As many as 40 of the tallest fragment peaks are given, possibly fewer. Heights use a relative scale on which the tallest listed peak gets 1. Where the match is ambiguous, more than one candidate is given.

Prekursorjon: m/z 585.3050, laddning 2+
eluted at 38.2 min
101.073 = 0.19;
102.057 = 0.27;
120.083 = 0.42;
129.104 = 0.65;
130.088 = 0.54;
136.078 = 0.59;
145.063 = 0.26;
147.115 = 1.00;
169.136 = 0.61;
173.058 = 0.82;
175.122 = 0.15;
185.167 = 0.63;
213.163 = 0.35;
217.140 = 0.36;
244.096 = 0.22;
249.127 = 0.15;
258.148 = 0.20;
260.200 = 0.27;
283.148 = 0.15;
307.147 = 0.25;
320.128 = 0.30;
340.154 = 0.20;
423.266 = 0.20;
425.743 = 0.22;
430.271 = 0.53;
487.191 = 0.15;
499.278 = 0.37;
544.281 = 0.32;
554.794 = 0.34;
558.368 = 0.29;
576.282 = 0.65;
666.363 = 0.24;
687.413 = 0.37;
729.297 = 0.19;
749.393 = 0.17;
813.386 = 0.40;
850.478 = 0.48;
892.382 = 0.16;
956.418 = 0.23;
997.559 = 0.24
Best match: [Carbamyl]-EFYEKPSVK [0.90]
Modified residues: carbamylation on the N-terminus; Chemical formula: C54H80N12O17; Calculated monoisotopic mass: 1168.5764 Da; Precursor error: +16.2 ppm; Intensity explained: 52%; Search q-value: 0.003; Observed mass: 1168.595 Da
Assignments:
102.057 → immonium E
120.083 → immonium F
129.104 → y1-18
130.088 → y1-17
136.078 → immonium Y
145.063 → a1
147.115 → y1
173.058 → b1
258.148 → internal EK
320.128 → b2
425.743 → y7^2+
430.271 → y4
499.278 → y8^2+
558.368 → y5
687.413 → y6
850.478 → y7

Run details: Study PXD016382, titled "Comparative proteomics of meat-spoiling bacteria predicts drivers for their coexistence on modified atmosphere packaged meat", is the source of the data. Sample conditions: material: bacterial cells; medium: meat simulation medium; time: exponential growth phase. Protease for the digest: trypsin. Spectra were recorded on Q Exactive HF-X using HCD fragmentation.